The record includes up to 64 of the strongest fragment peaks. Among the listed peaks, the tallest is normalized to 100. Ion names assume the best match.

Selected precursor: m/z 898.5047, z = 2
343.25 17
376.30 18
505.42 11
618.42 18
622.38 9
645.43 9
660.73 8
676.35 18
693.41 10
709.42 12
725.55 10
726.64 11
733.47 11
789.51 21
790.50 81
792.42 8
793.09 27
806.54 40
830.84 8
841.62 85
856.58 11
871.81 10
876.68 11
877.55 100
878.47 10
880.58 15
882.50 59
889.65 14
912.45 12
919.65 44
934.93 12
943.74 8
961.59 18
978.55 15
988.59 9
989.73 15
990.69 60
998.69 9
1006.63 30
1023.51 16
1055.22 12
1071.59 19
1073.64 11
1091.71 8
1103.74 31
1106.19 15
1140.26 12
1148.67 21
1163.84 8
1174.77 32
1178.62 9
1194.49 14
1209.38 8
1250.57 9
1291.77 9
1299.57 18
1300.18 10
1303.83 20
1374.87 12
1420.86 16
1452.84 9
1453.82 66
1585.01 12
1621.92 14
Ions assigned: 376.30 (y1), 505.42 (y2), 618.42 (y3), 622.38 (b6), 676.35 (b7-NH3), 693.41 (b7), 733.47 (y4), 789.51 (b8-NH3), 790.50 (y5), 793.09 (y13 2+), 806.54 (b8), 841.62 (y14 2+), 877.55 (y6), 878.47 (y6 M+1), 889.65 (parent-H2O 2+), 919.65 (b9), 988.59 (b10-H2O), 990.69 (y7), 1006.63 (b10), 1103.74 (y8), 1174.77 (y9), 1178.62 (b12), 1291.77 (b13), 1303.83 (y10), 1374.87 (y11), 1420.86 (b14), 1585.01 (y13)
Interpretation: NPPLAEALLSGDLEK(+229.16)
Assignment confidence: 99%
Molecular formula: C77[13C]4H135N18[15N]O26; Precursor error: +1.0 ppm; Intensity explained: 58%; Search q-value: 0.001; Source protein: Protein DDI1 homolog 2 (DDI2, Q5TDH0)

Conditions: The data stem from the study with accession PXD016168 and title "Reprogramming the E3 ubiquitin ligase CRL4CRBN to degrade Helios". The sample under study is from Homo sapiens. Recorded for this sample: run type: fraction series; strain: Jurkat; material: cells; health: T-cell acute lymphoblastic leukemia cell line; time: 4 hours; tmt channels: vehicle (DMSO) x3, ALV1 1 µM, ALV2 1 µM; fraction: 11. Digested with trypsin. Note that the data were acquired on Orbitrap Fusion Lumos with CID fragmentation. MS2 resolution: low (0.5 m/z tolerance).